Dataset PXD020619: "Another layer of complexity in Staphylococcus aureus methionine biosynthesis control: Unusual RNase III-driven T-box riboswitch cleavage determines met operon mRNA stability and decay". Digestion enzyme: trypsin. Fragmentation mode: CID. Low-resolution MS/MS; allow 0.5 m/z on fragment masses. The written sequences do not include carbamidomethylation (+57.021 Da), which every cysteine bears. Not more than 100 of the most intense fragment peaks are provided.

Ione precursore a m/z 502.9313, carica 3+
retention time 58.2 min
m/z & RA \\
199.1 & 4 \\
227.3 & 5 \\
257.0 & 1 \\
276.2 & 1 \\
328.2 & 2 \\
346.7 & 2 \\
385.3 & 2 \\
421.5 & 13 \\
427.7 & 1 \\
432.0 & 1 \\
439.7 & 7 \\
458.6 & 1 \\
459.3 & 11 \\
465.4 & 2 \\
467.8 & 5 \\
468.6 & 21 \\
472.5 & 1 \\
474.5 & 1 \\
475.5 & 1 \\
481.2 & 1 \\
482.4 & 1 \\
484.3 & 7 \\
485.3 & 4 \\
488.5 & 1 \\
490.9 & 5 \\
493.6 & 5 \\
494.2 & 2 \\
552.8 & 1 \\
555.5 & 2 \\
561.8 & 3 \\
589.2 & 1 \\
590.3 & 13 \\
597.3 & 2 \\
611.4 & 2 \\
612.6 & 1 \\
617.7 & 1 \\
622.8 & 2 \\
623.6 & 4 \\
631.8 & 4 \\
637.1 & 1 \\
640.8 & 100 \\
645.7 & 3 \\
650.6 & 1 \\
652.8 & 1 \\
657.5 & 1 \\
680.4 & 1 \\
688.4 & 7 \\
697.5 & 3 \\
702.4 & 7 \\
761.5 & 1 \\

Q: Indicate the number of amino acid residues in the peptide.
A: Residues: 14.

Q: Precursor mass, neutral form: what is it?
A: 1505.772 Da; that is (m/z − 1.00728) times 3.

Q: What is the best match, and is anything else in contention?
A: LLTGEDGEHAVLSR(+10)
Conf.: almost certain
Could also be: nothing close

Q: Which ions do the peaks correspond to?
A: a2 199.1 | b2 227.3 | b3 328.2 | y8^2 439.7 | y13-H2O^3 459.3 | b9-H2O^2 467.8 | y4 484.3 | y11^2 590.3 | b6-H2O 611.4 | b6-H2O+i 612.6 | y12^2 640.8 | y13^2 697.5

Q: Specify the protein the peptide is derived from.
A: UPF0355 protein SAV0387 (SAV0387, Q99WJ2), residues 64 to 77.

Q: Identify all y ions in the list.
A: y4, y8, y11, y12 and y13.